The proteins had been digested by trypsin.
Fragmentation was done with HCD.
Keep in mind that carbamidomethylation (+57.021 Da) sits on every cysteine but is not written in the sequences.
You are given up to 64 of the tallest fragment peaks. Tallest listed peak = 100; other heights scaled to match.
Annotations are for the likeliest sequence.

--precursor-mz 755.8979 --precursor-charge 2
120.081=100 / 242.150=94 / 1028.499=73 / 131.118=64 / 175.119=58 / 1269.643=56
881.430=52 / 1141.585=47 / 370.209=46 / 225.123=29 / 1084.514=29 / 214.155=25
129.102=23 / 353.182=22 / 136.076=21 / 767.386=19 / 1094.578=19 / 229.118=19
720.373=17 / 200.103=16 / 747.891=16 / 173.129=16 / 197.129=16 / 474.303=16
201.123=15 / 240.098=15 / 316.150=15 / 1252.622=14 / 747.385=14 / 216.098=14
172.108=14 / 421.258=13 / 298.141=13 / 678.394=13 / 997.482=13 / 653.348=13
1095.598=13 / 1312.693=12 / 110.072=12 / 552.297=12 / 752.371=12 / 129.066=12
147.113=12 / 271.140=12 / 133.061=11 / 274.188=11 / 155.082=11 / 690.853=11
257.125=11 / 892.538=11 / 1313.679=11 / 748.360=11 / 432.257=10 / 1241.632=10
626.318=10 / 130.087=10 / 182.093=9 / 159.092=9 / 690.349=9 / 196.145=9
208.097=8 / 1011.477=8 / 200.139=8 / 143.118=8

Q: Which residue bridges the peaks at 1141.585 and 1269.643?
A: The interval measures 128.058 and matches glutamine (Q), residue mass 128.059.

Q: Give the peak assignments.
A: 120.081 [immonium F], 175.119 [y_1], 214.155 [a_2], 216.098 [internal-NT], 225.123 [b_2-NH3], 242.150 [b_2], 257.125 [internal-QQ], 274.188 [y_2], 353.182 [b_3-NH3], 370.209 [b_3], 421.258 [y_3], 552.297 [y_4], 626.318 [y_10-H2O(2+)], 653.348 [y_5], 690.349 [y_11-H2O(2+)], 690.853 [y_11-H2O(2+)+i], 747.385 [parent-NH3(2+)], 747.891 [parent-NH3(2+)+i], 767.386 [y_6], 881.430 [y_7], 1011.477 [y_8-NH3], 1028.499 [y_8], 1141.585 [y_9], 1252.622 [y_10-NH3], 1269.643 [y_10]

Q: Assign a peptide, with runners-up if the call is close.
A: LQQLFNNTMFVR (0.99)

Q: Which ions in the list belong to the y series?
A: y1, y2, y3, y4, y5, y6, y7, y8, y9 and y10.

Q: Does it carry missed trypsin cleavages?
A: None present.

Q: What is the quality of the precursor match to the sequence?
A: The expected m/z is 755.8954, making the error +3.3 ppm.